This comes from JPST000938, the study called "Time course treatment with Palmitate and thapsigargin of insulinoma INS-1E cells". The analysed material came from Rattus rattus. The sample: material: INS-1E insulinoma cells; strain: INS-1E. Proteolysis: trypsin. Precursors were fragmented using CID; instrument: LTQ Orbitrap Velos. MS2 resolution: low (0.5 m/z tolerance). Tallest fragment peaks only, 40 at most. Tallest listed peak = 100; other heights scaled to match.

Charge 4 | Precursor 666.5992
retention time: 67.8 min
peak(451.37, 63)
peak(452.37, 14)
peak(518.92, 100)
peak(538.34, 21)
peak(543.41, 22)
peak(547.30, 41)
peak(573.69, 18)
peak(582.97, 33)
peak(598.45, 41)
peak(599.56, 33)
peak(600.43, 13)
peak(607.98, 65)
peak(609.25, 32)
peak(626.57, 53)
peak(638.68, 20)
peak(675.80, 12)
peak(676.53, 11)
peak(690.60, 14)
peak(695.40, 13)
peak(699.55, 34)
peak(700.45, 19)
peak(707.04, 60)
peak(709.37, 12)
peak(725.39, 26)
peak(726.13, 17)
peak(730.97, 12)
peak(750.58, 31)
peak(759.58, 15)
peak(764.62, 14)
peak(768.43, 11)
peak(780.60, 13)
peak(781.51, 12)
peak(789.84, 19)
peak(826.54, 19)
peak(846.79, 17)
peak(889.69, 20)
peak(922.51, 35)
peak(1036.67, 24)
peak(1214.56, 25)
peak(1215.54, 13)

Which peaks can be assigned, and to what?
- 451.37: y1+ +K[iTRAQ8plex]
- 598.45: y2+ +M[Oxidation]
- 826.54: y4+ +DL
- 1036.67: y6+ +PI
- 518.92: y6++
- 582.97: y7++ +Q
- 626.57: y8++ +S
- 675.80: y9++ +V
- 725.39: y10++ +V
- 789.84: y11++ +E
- 547.30: b2+ +[iTRAQ8plex]-NQ
- 759.58: b4+ +PD
- 922.51: b5+ +Y
- 1214.56: b7+ +YE
- 607.98: b7++
- 707.04: b9++ +VV
- 750.58: b10++ +S
- 452.37: y1+ M+1
- 1215.54: b7+ M+1

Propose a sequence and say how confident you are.
[iTRAQ8plex]-NQPDYYEVVSQPIDLM[Oxidation]K[iTRAQ8plex] - near certain

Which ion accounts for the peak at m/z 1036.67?
Ion y6+ is the peak at m/z 1036.67: the last 6 residues (PIDLMK), charge 1+.

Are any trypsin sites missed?
None were missed.

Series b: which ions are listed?
b2, b4, b5, b7, b9 and b10.